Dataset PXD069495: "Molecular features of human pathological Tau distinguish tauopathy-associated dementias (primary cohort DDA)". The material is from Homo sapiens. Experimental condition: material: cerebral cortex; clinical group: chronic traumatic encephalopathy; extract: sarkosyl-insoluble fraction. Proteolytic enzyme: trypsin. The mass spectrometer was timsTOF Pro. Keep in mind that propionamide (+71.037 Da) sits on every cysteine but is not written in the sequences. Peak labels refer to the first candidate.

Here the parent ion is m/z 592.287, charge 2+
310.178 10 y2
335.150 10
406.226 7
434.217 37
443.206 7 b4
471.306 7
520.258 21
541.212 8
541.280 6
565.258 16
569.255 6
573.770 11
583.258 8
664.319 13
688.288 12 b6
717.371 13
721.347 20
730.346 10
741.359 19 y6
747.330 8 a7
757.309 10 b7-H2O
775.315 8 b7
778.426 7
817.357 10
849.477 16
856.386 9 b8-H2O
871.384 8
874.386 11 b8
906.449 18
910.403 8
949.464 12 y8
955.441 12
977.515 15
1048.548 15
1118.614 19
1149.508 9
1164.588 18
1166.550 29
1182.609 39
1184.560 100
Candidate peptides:
- SFAHCASVYK, 99%
Backbone bonds with an ion: 5 of 9 | Taxon: Homo sapiens | Order not shown by the fragments: S1-F2, A3-H4, C5-A6, Y9-K10